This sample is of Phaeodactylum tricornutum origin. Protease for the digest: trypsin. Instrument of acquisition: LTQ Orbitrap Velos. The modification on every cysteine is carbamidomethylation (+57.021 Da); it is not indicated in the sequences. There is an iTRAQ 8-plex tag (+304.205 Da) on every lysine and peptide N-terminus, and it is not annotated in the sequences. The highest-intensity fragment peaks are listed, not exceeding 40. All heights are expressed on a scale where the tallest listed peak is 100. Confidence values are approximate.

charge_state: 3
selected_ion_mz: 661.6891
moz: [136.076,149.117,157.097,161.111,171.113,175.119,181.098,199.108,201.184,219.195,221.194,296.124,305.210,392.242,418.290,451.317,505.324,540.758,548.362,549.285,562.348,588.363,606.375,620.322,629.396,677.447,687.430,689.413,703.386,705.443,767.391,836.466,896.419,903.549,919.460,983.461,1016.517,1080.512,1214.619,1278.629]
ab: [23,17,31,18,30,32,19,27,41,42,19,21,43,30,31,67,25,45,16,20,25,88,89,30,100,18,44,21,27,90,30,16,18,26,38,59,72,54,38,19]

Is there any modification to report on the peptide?
Yes, the peptide is modified: oxidation on M13.

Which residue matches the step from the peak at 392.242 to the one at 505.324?
The gap is 113.082, which matches leucine or isoleucine (L/I), residue mass 113.084.

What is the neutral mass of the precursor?
1982.045 Da [(m/z − 1.00728) × 3].

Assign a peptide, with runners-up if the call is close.
SLTVPTPSEFAAM[+15.9949]GVR
ID confidence: very high
Not ruled out: none

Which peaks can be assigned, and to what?
705.443 is b4 | 606.375 is b3 | 588.363 is b3-H2O | 1016.517 is y10-CH4SO | 983.461 is y9 | 1080.512 is y10 | 540.758 is y10++ | 687.430 is b4-H2O | 305.210 is intact tag | 919.460 is y9-CH4SO | 1214.619 is y12-CH4SO | 175.119 is y1 | 157.097 is int(GV) | 620.322 is y6 | 171.113 is int(PT-CO) | 392.242 is b1 | 767.391 is y7 | 703.386 is y7-CH4SO | 199.108 is int(PT) | 903.549 is b6 | 505.324 is b2 | 549.285 is y5 | 1278.629 is y12 | 181.098 is int(PT-H2O) | 896.419 is y8 | 677.447 is a4

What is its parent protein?
Uncharacterized protein (PTTT1_LOCUS27385, A0A8J9X7Q4), residues 216 to 231.